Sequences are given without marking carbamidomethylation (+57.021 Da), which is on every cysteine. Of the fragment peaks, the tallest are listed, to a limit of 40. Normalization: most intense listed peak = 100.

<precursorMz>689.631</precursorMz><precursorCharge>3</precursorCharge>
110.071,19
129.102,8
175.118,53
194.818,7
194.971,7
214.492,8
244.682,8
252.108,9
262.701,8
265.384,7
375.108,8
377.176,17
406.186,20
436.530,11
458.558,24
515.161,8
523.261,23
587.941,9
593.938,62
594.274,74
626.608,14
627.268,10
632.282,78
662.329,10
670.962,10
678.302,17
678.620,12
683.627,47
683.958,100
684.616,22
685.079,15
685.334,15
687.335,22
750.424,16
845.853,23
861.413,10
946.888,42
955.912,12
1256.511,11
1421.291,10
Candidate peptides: {"GDDSFGDKYRDRYDSDR": "90%"}
PTMs: none
Molecular formula: C85H123N27O34
Calculated mass: 2065.8726 Da
Explained intensity: 62%
Bonds covered: 6 of 16
Protein's organism: Homo sapiens
Precursor neutral mass: 2065.871 Da
Residues whose order the peaks leave open: G1-D2, S4-D7, K8-D11, R12-D14, S15-D16
Ions assigned: parent-NH3^3 at 683.958; y15^3 at 632.282; y14^3 13C at 594.274; y14^3 at 593.938; y1 at 175.118; parent-H2O^3 at 683.627; b16^2 at 946.888; b14^2 at 845.853; y10^2 at 687.335; y6^2 at 406.186; y3 at 377.176; b11 at 1256.511

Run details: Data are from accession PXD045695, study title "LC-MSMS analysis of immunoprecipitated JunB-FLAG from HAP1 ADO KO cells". The sample was sourced from Homo sapiens. Conditions of this sample: strain: HAP1; material: cells; genotype: ADO knockout, transfected with JUNB-FLAG plasmid; health: chronic myelogenous leukemia derived cell line; treatment: non-targeting control siRNA; dose: 25 nM siRNA; medium: IMDM; extract: JUNB-FLAG immunoprecipitation (Flag-Trap), Arg-C digest. Spectra from Orbitrap Eclipse, fragmentation method HCD.